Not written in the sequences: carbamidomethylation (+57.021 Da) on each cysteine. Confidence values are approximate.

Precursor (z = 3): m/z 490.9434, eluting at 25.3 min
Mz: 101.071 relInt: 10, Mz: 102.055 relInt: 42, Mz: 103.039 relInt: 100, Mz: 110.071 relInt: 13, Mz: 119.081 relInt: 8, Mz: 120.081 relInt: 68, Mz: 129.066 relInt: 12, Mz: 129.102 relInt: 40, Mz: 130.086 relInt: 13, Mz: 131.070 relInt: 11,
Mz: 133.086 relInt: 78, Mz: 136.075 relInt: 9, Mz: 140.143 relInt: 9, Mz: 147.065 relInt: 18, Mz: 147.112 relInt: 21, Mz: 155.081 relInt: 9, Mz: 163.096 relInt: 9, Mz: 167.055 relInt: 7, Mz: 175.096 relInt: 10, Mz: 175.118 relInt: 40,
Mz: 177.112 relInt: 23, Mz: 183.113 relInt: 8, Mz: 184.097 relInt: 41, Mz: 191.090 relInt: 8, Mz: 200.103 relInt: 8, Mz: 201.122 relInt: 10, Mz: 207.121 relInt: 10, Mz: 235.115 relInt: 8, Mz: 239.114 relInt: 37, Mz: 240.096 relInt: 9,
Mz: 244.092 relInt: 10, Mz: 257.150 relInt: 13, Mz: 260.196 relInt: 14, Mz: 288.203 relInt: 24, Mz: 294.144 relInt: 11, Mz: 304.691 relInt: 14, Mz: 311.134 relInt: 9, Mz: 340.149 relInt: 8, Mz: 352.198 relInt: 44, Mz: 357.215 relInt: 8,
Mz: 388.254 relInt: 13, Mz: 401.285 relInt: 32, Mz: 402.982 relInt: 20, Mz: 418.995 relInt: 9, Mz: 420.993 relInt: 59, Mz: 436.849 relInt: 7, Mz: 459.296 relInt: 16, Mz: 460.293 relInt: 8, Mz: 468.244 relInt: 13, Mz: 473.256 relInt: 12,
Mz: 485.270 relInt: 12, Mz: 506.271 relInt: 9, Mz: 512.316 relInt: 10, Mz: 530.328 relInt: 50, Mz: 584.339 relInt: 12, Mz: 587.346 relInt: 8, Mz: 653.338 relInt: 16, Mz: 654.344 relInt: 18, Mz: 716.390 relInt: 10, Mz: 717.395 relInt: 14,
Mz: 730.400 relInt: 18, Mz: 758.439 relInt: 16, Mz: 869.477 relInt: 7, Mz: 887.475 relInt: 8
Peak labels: 101.071 = imm Q | 102.055 = imm E | 175.118 = y1 | 288.203 = y2 | 357.215 = b3 | 401.285 = y3 | 468.244 = b4-NH3 | 485.270 = b4 | 512.316 = y4-H2O | 530.328 = y4 | 584.339 = b5 | 758.439 = y5 | 869.477 = y6-H2O | 887.475 = y6
Peptide: KLDQVEK[Succinyl]ELLR
Reliability: almost certain, 99%
Lower-ranked matches: none
Calculated mass: 1469.8090 Da
Cleavages seen: 8 of 10
Protein match: ATP synthase peripheral stalk subunit OSCP, mitochondrial (Atp5po, Q9DB20)
Taxon: Mus musculus
Precursor neutral mass: 1469.808 Da
Looks chimeric with: THLPGFVEQAGALK [z=3] - 147.112 = y1 | 239.114 = b2 | 260.196 = y2 | 352.198 = b3 | 388.254 = y4 | 506.271 = b5 | 587.346 = y6 | 653.338 = b6 | 716.390 = y7

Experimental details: The sample was obtained from Mus musculus. Brain tissue lysed in urea buffer with nicotinamide and trichostatin A, trypsin-digested, succinyllysine peptides enriched with antibody beads, C18 ZipTip desalting; EASY-nLC 1200 reverse-phase gradient, Q Exactive HF(-X) data-dependent HCD, label-free quantification. Experimental condition: strain: C57BL/6; material: brain tissue; treatment: sham (saline injection); time: 3 days after surgery; extract: succinyllysine-enriched peptides. Proteins were subjected to digestion with trypsin. MS2 spectra: HCD, acquired on Q Exactive HF.